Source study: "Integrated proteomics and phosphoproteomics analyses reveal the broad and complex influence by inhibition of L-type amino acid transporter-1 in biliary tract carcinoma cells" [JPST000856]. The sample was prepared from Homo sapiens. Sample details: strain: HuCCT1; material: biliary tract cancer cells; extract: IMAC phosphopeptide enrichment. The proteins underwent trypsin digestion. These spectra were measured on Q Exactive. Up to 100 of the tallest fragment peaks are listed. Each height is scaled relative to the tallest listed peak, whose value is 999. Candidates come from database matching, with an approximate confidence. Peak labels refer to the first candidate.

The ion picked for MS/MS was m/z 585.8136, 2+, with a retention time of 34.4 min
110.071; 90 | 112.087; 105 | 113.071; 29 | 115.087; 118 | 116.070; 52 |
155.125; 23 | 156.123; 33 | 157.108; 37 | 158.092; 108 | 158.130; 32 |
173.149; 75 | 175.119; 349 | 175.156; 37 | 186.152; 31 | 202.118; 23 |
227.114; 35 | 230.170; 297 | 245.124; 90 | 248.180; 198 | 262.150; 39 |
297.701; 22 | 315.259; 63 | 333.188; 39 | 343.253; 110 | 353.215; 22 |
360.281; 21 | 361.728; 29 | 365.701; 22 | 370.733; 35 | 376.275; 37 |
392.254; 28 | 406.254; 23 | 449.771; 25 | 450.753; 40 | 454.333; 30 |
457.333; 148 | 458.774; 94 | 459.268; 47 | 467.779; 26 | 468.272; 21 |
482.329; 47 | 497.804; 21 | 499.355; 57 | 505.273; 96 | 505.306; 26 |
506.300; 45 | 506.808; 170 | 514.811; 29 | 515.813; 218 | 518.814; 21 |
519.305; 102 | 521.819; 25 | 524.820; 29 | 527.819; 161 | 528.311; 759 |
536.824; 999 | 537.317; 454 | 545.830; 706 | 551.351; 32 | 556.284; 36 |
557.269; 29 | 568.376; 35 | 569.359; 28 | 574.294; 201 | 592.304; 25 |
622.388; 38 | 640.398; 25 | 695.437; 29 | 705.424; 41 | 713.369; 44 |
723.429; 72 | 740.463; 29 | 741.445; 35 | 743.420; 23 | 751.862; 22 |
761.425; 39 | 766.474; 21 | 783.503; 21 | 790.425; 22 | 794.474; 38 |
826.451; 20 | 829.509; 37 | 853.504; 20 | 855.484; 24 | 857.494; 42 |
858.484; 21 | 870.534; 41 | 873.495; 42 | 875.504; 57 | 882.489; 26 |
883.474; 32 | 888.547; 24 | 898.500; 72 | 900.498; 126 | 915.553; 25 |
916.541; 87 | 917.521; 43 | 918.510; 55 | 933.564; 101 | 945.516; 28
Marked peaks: y1 at 175.119 | y2 at 262.150 | y3 at 333.188 | y5 at 505.273 | b1 at 343.253 | b2 at 499.355 | y1-H2O at 157.108 | y1-NH3 at 158.092 | y2-NH3 at 245.124 | y6-H3PO4 at 574.294 | y7-H3PO4++ at 365.701 | b2-NH3 at 482.329 | b3-H3PO4 at 568.376 | b5-H3PO4 at 740.463 | b5-H3PO4++ at 370.733 | b6-H3PO4++ at 406.254 | b7-H3PO4++ at 449.771 | a1 at 315.259 | parent-H3PO4++ at 536.824 | immonium R-NH3 at 112.087 | tag ion at 230.170
First choice: (tmt)-LRS(ph)ATASR, possible; (tmt)-LRSAT(ph)ASR, possible
Too few site-determining ions to place the modification firmly.
Taxon: Homo sapiens